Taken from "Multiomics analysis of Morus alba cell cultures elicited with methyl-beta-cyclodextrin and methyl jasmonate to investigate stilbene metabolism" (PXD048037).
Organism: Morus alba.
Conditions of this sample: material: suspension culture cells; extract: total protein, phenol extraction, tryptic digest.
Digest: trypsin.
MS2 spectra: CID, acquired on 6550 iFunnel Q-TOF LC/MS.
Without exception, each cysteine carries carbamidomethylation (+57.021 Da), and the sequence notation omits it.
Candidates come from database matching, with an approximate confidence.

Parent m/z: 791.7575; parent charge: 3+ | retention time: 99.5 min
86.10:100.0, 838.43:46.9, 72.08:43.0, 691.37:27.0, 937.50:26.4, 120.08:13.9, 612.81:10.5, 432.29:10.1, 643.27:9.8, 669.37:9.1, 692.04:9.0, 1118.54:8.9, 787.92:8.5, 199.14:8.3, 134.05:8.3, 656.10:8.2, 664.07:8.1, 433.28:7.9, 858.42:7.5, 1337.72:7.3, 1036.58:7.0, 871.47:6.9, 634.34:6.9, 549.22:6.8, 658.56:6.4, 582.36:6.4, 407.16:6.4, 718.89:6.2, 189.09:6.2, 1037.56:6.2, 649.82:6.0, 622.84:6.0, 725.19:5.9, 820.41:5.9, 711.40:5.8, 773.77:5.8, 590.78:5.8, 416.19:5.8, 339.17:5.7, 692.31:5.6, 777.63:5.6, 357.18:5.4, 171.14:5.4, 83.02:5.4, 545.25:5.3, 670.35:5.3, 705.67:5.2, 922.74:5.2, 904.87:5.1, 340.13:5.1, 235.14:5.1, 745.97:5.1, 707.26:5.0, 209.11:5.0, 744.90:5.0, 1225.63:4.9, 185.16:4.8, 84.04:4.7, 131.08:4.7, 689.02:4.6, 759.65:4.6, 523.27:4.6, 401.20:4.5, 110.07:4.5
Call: GIALNLENENVGIVVFGSDTAIK (prob. 90%)
Elemental formula: C105H173N27O35; Theoretical neutral mass: 2372.2587 Da; Precursor error: -3.4 ppm; Explained intensity: 52%; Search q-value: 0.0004; Neutral mass: 2372.251 Da
Fragment assignments:
86.10:100.0 immonium L/I, 838.43:46.9 y8, 72.08:43.0 immonium V, 691.37:27.0 y7, 937.50:26.4 y9, 120.08:13.9 immonium F, 612.81:10.5 ?, 432.29:10.1 y4, 643.27:9.8 ?, 669.37:9.1 ?, 692.04:9.0 ?, 1118.54:8.9 ?, 787.92:8.5 ?, 199.14:8.3 ?, 134.05:8.3 ?, 656.10:8.2 ?, 664.07:8.1 ?, 433.28:7.9 ?, 858.42:7.5 ?, 1337.72:7.3 b13, 1036.58:7.0 y10, 871.47:6.9 ?, 634.34:6.9 y6, 549.22:6.8 ?, 658.56:6.4 ?, 582.36:6.4 b6, 407.16:6.4 internal-FGSD, 718.89:6.2 ?, 189.09:6.2 ?, 1037.56:6.2 ?, 649.82:6.0 ?, 622.84:6.0 ?, 725.19:5.9 ?, 820.41:5.9 y8-H2O, 711.40:5.8 b7, 773.77:5.8 ?, 590.78:5.8 ?, 416.19:5.8 ?, 339.17:5.7 internal-NLE-H2O, 692.31:5.6 ?, 777.63:5.6 ?, 357.18:5.4 internal-NLE, 171.14:5.4 ?, 83.02:5.4 ?, 545.25:5.3 ?, 670.35:5.3 ?, 705.67:5.2 ?, 922.74:5.2 ?, 904.87:5.1 ?, 340.13:5.1 ?, 235.14:5.1 ?, 745.97:5.1 ?, 707.26:5.0 ?, 209.11:5.0 ?, 744.90:5.0 ?, 1225.63:4.9 ?, 185.16:4.8 ?, 84.04:4.7 ?, 131.08:4.7 ?, 689.02:4.6 ?, 759.65:4.6 ?, 523.27:4.6 ?, 401.20:4.5 ?, 110.07:4.5 ?